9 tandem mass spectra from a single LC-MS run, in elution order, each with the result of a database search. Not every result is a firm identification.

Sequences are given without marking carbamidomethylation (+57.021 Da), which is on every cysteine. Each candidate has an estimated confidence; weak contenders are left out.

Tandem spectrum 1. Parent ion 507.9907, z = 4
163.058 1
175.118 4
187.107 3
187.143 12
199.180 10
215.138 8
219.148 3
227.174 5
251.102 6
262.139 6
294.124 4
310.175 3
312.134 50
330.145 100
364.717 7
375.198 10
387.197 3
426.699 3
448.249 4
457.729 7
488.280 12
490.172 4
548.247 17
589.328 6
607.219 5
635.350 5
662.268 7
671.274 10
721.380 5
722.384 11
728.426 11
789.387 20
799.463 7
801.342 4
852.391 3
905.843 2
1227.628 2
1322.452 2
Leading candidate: EHDCETERGINVTLAER
Reliability: 0.90
PTMs: only the fixed ones; Error: +0.3 ppm; Measured neutral mass: 2027.934 Da
Peak assignments: {"175.118": "y1", "375.198": "y3", "488.280": "y4", "589.328": "y5", "662.268": "b11-H2O²⁺", "671.274": "b11²⁺"}

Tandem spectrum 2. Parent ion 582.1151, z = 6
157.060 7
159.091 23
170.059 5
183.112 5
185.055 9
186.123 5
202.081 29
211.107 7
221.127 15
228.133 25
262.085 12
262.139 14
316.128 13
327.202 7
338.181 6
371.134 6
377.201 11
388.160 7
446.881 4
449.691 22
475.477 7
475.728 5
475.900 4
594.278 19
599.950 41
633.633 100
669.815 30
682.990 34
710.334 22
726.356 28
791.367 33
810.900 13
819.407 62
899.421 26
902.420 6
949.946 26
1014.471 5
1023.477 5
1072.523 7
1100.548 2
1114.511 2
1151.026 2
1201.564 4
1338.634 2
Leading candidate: LNVQKSNWEAGNTFTCSVLHEGLHNHHTEK
Reliability: 0.90
PTMs: only the fixed ones; Error: -0.5 ppm; Measured neutral mass: 3486.647 Da
Peak assignments: {"159.091": "Imm-W", "202.081": "internal SN", "211.107": "b2-NH3", "228.133": "b2", "262.085": "internal TC", "316.128": "internal WE", "327.202": "b3", "377.201": "y3", "388.160": "internal SNW", "446.881": "y11³⁺", "599.950": "y15³⁺", "633.633": "y16³⁺", "669.815": "y11²⁺", "726.356": "y12²⁺", "810.900": "y14-NH3²⁺", "819.407": "y14²⁺", "899.421": "y15²⁺", "902.420": "y7", "949.946": "y16²⁺", "1014.471": "y17-H2O²⁺", "1023.477": "y17²⁺", "1072.523": "y9", "1114.511": "b29³⁺", "1151.026": "y20-NH3²⁺", "1201.564": "y10", "1338.634": "y11"}

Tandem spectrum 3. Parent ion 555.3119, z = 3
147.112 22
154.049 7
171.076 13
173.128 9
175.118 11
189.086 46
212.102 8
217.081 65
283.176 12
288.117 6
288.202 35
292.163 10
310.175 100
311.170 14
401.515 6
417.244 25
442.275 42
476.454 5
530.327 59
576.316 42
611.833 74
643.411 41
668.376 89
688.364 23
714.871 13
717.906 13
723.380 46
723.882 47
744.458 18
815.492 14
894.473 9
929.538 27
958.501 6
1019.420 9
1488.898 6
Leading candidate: GATVIAGGNIRPDIGPR
Reliability: 0.90
PTMs: none; Error: -1.6 ppm; Measured neutral mass: 1662.914 Da
Peak assignments: {"175.118": "y1", "212.102": "b3-H2O", "311.170": "b4-H2O", "442.275": "b5", "576.316": "y11²⁺", "611.833": "b13²⁺", "668.376": "b14²⁺", "688.364": "b15-NH3²⁺", "717.906": "y14²⁺", "723.380": "b9-H2O"}

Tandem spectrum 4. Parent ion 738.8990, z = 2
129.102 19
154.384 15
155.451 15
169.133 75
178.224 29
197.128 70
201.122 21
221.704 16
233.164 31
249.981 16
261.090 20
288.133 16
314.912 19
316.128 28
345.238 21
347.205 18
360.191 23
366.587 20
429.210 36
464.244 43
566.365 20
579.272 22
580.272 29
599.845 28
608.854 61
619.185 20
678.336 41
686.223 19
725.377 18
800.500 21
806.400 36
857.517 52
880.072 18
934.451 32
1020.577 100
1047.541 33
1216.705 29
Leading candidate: MEPVYGTVIQLAR
Reliability: 0.90
PTMs: none; Error: +1.9 ppm; Measured neutral mass: 1475.783 Da
Peak assignments: {"261.090": "b2", "360.191": "internal PVY", "599.845": "y11-H2O²⁺", "608.854": "y11²⁺", "800.500": "y7", "857.517": "y8", "1020.577": "y9", "1216.705": "y11"}
Probably co-isolated: WELLQQVDTSTR, charge 2, m/z 738.38; its peaks: b2 316.128, b3 429.210, y4 464.244, y5 579.272, y6 678.336, y7 806.400, y8 934.451, y9 1047.541

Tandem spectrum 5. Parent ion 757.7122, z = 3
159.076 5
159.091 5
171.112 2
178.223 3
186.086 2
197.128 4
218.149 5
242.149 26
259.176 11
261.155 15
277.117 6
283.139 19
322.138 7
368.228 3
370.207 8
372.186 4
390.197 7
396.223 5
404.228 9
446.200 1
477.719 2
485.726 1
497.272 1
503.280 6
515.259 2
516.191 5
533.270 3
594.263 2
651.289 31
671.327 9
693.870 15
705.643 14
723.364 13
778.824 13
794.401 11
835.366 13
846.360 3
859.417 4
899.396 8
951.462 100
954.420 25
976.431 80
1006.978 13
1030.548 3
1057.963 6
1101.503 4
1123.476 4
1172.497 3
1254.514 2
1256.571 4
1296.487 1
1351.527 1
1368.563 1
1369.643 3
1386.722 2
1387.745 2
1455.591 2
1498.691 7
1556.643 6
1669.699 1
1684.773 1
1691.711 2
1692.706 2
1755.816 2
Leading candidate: AGLQPSTDDVRDLAGEIEWAK
Reliability: 0.90
PTMs: none; Error: -1.4 ppm; Measured neutral mass: 2270.115 Da
Peak assignments: {"159.091": "Imm-W", "218.149": "y2", "242.149": "b3", "370.207": "b4", "396.223": "internal GLQP", "404.228": "y3", "515.259": "y4-H2O", "516.191": "internal PSTDD", "533.270": "y4", "693.870": "y12²⁺", "859.417": "y15²⁺", "951.462": "y17²⁺", "1006.978": "y18-NH3²⁺", "1386.722": "y12"}
Probably co-isolated: SAYPGQITSNM[+15.9949]FCAGYLEGGK, charge 3, m/z 756.34; its peaks: b2 159.076, y3 261.155, b3 322.138, y4 390.197, y5 503.280, y7 723.364, y8 794.401, y10 1101.503

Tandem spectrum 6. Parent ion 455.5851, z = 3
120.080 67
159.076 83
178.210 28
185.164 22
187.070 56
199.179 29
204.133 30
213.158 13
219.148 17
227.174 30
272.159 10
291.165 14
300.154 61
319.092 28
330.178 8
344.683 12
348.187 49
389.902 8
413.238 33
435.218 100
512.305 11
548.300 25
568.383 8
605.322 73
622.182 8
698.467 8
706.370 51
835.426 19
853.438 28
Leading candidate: DALIVFTGLSGSGK
Reliability: 0.99
PTMs: none; Error: -0.9 ppm; Measured neutral mass: 1363.733 Da
Peak assignments: {"120.080": "Imm-F", "159.076": "a2", "185.164": "internal IV-CO", "187.070": "b2", "199.179": "internal LI-CO", "204.133": "y2", "213.158": "internal IV", "227.174": "internal LI", "272.159": "a3", "291.165": "y3", "300.154": "b3", "330.178": "y4-H2O", "344.683": "y8-H2O²⁺", "348.187": "y4", "413.238": "b4", "435.218": "y5", "512.305": "b5", "548.300": "y6", "605.322": "y7", "706.370": "y8", "835.426": "y9-H2O", "853.438": "y9"}

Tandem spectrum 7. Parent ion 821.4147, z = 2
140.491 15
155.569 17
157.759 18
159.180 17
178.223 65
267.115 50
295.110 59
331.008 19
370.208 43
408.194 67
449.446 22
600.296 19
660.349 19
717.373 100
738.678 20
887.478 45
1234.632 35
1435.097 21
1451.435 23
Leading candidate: M[+15.9949]FLSM[+15.9949]LGIGPSKTEV
Reliability: 0.90
PTMs: oxidation on M1 and oxidation on M5; Error: -0.3 ppm; Measured neutral mass: 1640.815 Da
Peak assignments: {"267.115": "a2", "295.110": "b2", "370.208": "internal GPSK", "408.194": "b3", "660.349": "y6", "717.373": "y7", "887.478": "y9", "1234.632": "y12"}

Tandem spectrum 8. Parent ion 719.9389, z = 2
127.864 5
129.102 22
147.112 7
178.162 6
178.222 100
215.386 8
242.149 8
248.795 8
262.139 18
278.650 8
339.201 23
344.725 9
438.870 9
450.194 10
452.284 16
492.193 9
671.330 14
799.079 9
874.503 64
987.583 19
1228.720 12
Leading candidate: LPLQIPMITTALK
Reliability: 0.90
PTMs: none; Error: +0.2 ppm; Measured neutral mass: 1437.863 Da
Peak assignments: {"129.102": "y1-H2O", "147.112": "y1", "339.201": "internal PLQ", "452.284": "b4", "874.503": "y8", "987.583": "y9", "1228.720": "y11"}

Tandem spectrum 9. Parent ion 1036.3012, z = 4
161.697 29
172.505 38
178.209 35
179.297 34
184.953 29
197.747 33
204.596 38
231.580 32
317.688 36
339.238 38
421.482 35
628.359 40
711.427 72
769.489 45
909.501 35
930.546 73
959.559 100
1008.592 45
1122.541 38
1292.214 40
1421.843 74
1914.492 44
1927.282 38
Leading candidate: ARQINDYYNQLGDGILEYVGPLVEPGLQEKPLSIALR
Reliability: 0.60
Measured neutral mass: 4141.176 Da
Peak assignments: {"339.238": "internal KPL", "711.427": "y13²⁺", "769.489": "y7", "930.546": "y17²⁺", "1008.592": "y19²⁺", "1421.843": "y13"}

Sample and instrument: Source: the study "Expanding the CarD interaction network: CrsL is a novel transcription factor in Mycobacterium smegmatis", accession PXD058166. Species sampled: Mycolicibacterium smegmatis. Anti-FLAG M2 resin immunoprecipitation from lysates, elution with 3x FLAG peptide, tryptic digestion; nanoLC on Acclaim PepMap100 50 cm column coupled to Orbitrap Fusion Lumos, label-free. Sample details: material: cells; genotype: CarD-FLAG; treatment: anhydrotetracycline induction; dose: 1 ng/mL anhydrotetracycline; time: exponential phase (6 h); medium: Middlebrook 7H9 with 0.2% glycerol and 0.05% Tween 80; extract: anti-FLAG immunoprecipitation eluate. Enzymatic digestion was performed using trypsin. Recorded with HCD fragmentation (instrument: Orbitrap Fusion Lumos).